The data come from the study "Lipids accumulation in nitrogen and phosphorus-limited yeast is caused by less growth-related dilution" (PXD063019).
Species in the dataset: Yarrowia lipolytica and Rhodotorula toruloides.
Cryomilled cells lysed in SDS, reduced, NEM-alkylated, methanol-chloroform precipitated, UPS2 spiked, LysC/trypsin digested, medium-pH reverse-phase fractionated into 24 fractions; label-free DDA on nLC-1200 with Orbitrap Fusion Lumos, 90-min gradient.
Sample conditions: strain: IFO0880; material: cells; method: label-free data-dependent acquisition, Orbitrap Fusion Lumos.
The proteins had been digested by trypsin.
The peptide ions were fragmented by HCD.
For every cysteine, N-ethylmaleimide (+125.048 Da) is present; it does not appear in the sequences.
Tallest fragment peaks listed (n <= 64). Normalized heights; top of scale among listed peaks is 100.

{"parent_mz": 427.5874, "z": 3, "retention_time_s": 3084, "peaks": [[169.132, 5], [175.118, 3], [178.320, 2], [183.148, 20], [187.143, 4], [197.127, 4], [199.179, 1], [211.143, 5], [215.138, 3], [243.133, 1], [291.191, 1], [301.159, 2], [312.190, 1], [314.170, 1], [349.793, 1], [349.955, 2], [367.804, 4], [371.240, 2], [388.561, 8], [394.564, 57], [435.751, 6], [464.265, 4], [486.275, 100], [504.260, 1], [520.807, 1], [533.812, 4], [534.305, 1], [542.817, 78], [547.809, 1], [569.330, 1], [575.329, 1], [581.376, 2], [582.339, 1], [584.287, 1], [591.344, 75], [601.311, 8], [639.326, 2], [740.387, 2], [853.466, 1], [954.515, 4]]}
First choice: VPITLRPPMTR, 99%
Modified residues: none
Calculated monoisotopic mass: 1279.7435 Da
Mass error: -2.4 ppm
Intensity explained: 92%
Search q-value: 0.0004
Measured neutral mass: 1279.740 Da
Peak assignments: {"y8²⁺": 486.275, "y9²⁺": 542.817, "y10²⁺": 591.344, "y10³⁺": 394.564, "internal PI-CO": 183.148, "y5": 601.311, "y7²⁺": 435.751, "internal PI": 211.143, "a2": 169.132, "b2": 197.127, "y9-H2O²⁺": 533.812, "internal IT-CO": 187.143, "y8-NH3": 954.515, "y1": 175.118, "internal IT": 215.138, "y5²⁺": 301.159, "internal PITLR": 581.376, "internal TLR": 371.240, "y6-NH3": 740.387, "y9-NH3²⁺": 534.305, "y10-H2O²⁺": 582.339, "y4": 504.260, "y7-NH3": 853.466, "internal PIT": 312.190, "y5-NH3": 584.287}